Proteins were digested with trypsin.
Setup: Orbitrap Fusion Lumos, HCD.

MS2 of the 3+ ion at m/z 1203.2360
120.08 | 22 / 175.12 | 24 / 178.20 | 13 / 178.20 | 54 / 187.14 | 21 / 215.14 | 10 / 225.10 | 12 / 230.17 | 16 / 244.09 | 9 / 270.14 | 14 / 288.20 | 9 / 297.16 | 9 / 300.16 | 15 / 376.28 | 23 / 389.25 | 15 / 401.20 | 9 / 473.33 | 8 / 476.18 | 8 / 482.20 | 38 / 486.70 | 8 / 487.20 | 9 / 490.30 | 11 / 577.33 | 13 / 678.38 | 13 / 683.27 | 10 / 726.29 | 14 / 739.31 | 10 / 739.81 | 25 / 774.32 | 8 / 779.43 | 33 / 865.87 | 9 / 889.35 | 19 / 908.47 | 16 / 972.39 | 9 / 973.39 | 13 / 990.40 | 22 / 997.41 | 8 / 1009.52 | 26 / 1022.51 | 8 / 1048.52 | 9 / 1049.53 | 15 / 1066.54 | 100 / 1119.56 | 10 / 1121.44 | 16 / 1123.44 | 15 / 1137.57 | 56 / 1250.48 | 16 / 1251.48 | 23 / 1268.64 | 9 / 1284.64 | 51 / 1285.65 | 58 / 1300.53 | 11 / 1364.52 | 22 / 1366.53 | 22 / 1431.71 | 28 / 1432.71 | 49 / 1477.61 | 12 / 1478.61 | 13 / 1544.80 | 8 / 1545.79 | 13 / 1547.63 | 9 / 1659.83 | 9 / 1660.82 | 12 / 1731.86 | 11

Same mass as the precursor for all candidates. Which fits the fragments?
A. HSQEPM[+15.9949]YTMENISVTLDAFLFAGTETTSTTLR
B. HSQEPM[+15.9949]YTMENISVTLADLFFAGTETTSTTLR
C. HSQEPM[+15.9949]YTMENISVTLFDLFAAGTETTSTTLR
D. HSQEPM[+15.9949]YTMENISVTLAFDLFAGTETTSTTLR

B.

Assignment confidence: 95%
Alternative assignments: HSQEP[+15.9949]MYTMENISVTLADLFFAGTETTSTTLR (confidence 5%)
Peak annotations, taking the likeliest candidate:
1066.54  y10
1285.65  y12 M+1
1137.57  y11
1284.64  y12
1432.71  y26-H2O^2
482.20  b4
779.43  y7
1431.71  y13
1009.52  y9
175.12  y1
1251.48  b10 M+1
120.08  imm. F
1364.52  b11
990.40  b8
187.14  internal TL-CO
889.35  b7
908.47  y8
1250.48  b10
1121.44  b9
300.16  internal LAD
389.25  y3
726.29  b6
1478.61  b12 M+1
678.38  y6
577.33  y5
1545.79  y14 M+1
1477.61  b12
1660.82  y15 M+1
225.10  b2
490.30  y4
1300.53  b11-CH4SO
215.14  internal TL
739.31  b12^2
1119.56  y11-H2O
401.20  internal TLAD
244.09  internal EN
972.39  b8-H2O
1048.52  y10-H2O
1659.83  y15
487.20  b8-H2O^2 M+1
288.20  y2
1544.80  y14
476.18  internal TMEN
486.70  b8-H2O^2